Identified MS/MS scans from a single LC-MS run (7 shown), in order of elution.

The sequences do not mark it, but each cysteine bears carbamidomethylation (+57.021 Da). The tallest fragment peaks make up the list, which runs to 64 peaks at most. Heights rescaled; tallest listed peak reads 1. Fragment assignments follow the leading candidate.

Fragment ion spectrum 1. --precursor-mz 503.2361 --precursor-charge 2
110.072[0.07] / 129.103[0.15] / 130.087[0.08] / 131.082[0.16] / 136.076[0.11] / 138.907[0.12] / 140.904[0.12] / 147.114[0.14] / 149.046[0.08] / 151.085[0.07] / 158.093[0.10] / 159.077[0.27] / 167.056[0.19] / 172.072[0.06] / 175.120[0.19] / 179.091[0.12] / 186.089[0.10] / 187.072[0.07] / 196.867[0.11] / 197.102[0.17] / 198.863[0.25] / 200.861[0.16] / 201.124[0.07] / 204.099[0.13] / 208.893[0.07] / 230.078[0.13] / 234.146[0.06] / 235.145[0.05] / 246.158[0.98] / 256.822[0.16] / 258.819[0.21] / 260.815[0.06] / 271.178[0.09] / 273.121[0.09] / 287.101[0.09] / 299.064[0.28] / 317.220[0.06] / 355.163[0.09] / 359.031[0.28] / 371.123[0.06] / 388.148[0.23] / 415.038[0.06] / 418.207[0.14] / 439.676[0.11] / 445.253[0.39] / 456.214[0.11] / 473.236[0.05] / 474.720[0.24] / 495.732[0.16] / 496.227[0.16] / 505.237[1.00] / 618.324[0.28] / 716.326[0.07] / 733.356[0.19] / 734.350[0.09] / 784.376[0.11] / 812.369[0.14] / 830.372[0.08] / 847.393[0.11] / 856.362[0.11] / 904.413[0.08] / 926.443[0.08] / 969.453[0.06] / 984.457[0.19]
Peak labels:
y5 505.237
y2 246.158
y6 618.324
b2 159.077
b4 388.148
y1 175.120
y7 733.356
a2 131.082
y4 418.207
int. ND 230.078
y8 847.393
y1-17 158.093
int. GND 287.101
b3 273.121
y9 904.413
y8-17 830.372
y7-17 716.326
int. IS 201.124
int. DA 187.072
b4-17 371.123
int. GN 172.072
Peptide call: TGNDISGDAR
P(correct): 0.99
Protein: Hsp70 chaperone Ssb (SSB1, Q5A397)
Observed mass: 1004.458 Da
Order not fixed by the main ion series: G7-D8

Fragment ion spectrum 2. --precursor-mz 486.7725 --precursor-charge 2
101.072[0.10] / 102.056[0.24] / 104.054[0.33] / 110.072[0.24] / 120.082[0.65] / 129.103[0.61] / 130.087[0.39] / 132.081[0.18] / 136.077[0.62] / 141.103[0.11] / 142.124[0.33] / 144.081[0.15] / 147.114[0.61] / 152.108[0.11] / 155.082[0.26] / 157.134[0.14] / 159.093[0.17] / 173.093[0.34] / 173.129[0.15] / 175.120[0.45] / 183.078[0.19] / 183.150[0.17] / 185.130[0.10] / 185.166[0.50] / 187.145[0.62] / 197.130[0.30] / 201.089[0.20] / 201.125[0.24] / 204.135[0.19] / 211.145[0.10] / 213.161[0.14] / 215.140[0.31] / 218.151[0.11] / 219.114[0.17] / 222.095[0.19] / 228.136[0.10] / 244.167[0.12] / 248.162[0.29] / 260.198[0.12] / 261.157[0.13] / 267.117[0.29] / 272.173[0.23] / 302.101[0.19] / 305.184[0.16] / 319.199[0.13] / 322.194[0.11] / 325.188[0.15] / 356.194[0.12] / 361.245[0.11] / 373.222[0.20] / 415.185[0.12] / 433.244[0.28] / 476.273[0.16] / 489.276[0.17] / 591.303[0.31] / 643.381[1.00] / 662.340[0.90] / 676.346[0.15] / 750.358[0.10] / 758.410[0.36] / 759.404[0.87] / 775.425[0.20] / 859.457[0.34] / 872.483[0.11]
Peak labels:
y6 643.381
a2 187.145
y1-18 129.103
y1 147.114
y1-17 130.087
y7 758.410
y8 859.457
b2 215.140
b2-18 197.130
y4 433.244
y2-17 201.125
int. PLN 325.188
y3 319.199
y2 218.151
y6^2+ 322.194
Peptide call: ITDPLNTAK
P(correct): 0.99
Protein: Small ribosomal subunit protein bS6m (MRP17, Q5A4Z9)
Observed mass: 971.530 Da
Order not fixed by the main ion series: P4-L5

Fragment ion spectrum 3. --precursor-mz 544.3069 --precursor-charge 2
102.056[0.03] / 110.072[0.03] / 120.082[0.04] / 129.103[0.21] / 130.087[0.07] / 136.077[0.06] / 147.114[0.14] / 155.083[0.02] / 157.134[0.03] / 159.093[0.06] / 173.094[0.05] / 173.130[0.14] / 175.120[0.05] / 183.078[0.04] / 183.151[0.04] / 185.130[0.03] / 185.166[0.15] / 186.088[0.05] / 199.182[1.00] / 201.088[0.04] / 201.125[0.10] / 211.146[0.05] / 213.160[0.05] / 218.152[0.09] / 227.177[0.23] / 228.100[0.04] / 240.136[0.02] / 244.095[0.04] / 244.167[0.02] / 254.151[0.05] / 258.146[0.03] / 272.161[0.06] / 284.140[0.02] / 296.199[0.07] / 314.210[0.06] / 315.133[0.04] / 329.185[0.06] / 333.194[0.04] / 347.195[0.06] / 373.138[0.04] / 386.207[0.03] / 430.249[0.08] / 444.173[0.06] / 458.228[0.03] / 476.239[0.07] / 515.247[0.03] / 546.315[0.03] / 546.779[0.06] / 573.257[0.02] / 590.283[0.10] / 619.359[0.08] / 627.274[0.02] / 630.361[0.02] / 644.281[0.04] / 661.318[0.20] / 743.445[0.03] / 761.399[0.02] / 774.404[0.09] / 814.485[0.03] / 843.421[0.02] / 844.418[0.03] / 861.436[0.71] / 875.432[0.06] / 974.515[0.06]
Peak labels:
a2 199.182
y8 861.436
b2 227.177
y1-18 129.103
y6 661.318
y1 147.114
y5 590.283
y2-17 201.125
y7 774.404
y2 218.152
y1-17 130.087
y4 476.239
b3-18 296.199
y3-18 329.185
b3 314.210
y3 347.195
y9 974.515
int. ANEE 444.173
int. AN 186.088
int. EA-28 173.094
int. NEE 373.138
int. NE 244.095
int. EA 201.088
int. EA-18 183.078
int. ANE 315.133
immonium E 102.056
y4-18 458.228
y8-17 844.418
int. LA-28 157.134
int. SLAN 386.207
int. LA 185.130
y5-17 573.257
y8-18 843.421
Peptide call: LISLANEEAK
P(correct): 0.99
Protein: Meiotic sister chromatid recombination protein 1 (CAALFM_CR09140CA, A0A1D8PTW2)
Observed mass: 1086.599 Da
Order not fixed by the main ion series: none
Probably mixed in: GTIAINNAAIK (2+), giving b3 272.161, y6 630.361, y7 743.445, y8 814.485

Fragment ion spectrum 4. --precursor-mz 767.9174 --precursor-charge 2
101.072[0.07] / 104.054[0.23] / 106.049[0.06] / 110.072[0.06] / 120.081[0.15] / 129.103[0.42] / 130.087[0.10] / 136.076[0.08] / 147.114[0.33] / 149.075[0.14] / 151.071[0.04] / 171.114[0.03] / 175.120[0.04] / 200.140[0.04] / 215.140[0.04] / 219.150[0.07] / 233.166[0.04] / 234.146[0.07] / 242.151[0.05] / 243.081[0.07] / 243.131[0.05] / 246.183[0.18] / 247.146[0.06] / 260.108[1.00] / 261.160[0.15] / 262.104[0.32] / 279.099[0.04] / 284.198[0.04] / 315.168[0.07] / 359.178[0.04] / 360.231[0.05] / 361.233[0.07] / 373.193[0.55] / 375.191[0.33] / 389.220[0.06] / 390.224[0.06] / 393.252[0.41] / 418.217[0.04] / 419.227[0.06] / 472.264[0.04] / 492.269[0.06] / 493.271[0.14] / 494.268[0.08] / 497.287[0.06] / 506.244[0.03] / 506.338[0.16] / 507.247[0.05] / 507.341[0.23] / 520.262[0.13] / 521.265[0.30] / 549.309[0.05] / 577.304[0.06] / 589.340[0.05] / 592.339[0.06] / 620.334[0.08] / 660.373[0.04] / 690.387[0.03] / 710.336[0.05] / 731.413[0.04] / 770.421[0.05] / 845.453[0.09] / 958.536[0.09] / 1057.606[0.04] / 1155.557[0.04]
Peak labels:
y1-18 129.103
y1 147.114
y1-17 130.087
y10 958.536
y9 845.453
immonium Y 136.076
b3 315.168
y2 234.146
y4 419.227
b5 577.304
y6 589.340
a5 549.309
y7 660.373
y8 731.413
b2 200.140
y11 1057.606
b6 690.387
Peptide call: KADYVINAAGLNASK
P(correct): 0.99
Protein: Dao1p (DAO1, A0A1D8PD33)
Observed mass: 1533.820 Da
Order not fixed by the main ion series: K1-A2, G10-L11, N12-A13

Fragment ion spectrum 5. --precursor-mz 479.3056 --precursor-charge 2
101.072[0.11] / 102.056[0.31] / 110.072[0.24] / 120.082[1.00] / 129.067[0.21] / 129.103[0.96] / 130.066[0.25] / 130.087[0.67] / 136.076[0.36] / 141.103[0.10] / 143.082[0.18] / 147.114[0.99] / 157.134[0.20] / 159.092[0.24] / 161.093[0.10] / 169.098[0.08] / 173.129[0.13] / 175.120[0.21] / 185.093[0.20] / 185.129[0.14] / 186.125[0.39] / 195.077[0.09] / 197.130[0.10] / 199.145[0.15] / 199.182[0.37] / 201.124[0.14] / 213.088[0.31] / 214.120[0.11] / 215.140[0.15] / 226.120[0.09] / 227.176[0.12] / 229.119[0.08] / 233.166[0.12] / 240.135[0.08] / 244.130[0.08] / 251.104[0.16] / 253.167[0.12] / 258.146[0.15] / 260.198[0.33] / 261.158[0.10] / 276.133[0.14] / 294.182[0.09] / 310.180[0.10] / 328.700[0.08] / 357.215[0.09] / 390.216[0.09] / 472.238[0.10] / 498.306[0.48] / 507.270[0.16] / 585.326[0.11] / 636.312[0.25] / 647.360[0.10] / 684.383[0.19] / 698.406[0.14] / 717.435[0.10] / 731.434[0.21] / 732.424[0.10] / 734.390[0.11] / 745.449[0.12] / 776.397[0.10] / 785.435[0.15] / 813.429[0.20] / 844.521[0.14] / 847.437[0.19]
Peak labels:
y1 147.114
y1-18 129.103
y1-17 130.087
a2 199.182
y2 260.198
y6 731.434
b6 698.406
y7 844.521
b2 227.176
y3-18 357.215
Peptide call: ILDKLDLK
P(correct): 0.95
Protein: Mitochondrial transcription factor 1 (CAALFM_C202120WA, Q5ALP7)
Observed mass: 956.597 Da
Order not fixed by the main ion series: D3-D6

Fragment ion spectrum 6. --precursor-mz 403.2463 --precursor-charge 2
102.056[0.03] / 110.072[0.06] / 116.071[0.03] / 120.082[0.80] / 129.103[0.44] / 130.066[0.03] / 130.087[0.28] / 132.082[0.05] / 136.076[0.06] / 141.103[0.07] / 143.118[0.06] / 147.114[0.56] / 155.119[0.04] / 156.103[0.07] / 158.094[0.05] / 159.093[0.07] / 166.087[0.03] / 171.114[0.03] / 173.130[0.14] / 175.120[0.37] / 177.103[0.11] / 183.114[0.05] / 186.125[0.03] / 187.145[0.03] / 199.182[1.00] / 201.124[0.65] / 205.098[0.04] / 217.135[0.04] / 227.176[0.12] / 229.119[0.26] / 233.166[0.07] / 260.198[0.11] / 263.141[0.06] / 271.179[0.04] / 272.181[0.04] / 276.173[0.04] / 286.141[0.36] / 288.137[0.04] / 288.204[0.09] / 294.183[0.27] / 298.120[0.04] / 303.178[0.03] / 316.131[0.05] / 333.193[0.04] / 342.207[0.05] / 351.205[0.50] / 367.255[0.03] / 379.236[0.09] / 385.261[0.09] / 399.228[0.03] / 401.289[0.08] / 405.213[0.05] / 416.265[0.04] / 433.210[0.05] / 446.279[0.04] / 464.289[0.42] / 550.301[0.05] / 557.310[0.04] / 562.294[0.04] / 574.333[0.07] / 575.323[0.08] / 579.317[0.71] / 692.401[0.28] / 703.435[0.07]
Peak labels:
a2 199.182
immonium F 120.082
y5 579.317
int. ID-28 201.124
y1 147.114
y3 351.205
y1-18 129.103
y4 464.289
int. DIG 286.141
y6 692.401
y1-17 130.087
y2 294.183
int. ID 229.119
b2 227.176
int. GF-28 177.103
int. IG-28 143.118
int. DIGF 433.210
b3 342.207
int. GF 205.098
y4-18 446.279
y2-18 276.173
y3-18 333.193
y5-17 562.294
int. IG 171.114
int. IDIG 399.228
Peptide call: LIDIGFK
P(correct): 0.99
Protein: 2-isopropylmalate synthase (LEU4, Q5AB86)
Observed mass: 804.478 Da
Order not fixed by the main ion series: none

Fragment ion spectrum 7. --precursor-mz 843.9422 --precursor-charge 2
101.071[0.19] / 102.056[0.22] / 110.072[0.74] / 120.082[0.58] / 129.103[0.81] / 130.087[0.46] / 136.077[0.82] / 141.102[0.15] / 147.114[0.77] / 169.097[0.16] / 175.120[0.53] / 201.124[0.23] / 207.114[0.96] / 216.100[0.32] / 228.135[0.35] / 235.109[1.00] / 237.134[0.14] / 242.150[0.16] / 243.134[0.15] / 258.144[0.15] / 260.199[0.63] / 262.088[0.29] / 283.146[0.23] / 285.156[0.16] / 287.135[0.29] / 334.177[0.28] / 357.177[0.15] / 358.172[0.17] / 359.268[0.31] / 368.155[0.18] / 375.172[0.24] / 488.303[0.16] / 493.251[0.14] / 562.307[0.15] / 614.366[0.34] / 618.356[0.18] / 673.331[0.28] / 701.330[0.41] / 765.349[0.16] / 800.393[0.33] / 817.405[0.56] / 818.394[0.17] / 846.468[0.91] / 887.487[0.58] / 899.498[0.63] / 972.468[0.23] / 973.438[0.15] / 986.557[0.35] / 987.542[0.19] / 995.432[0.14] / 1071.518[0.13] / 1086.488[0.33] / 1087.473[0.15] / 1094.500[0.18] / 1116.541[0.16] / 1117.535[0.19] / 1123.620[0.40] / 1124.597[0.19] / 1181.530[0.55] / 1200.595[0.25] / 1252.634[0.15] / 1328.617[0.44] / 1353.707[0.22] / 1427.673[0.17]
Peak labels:
b2 235.109
a2 207.114
y1-18 129.103
y1 147.114
immonium H 110.072
y2 260.199
immonium F 120.082
y8 887.487
y1-17 130.087
b12 1328.617
b6 701.330
y10 1123.620
int. NI 228.135
y9 986.557
b10 1086.488
b7 800.393
y3 359.268
b3 334.177
a6 673.331
int. VT 201.124
y12 1353.707
immonium E 102.056
int. TEH 368.155
b13 1427.673
y4 488.303
int. IE 243.134
int. NIE 357.177
y10^2+ 562.307
int. HV 237.134
Peptide call: SFVTEHVGDNIEVLK
P(correct): 0.99
Protein: DnaJ homolog 1, mitochondrial (MDJ1, A0A1D8PNQ8)
Observed mass: 1685.870 Da
Order not fixed by the main ion series: S1-F2, T4-E5, G8-N10

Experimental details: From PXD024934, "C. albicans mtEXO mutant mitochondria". Species sampled: Candida albicans. Recorded for this sample: material: isolated mitochondria; extract: FASP trypsin digest. Proteolysis: trypsin. Acquisition details: instrument LTQ Orbitrap Elite, fragmentation HCD.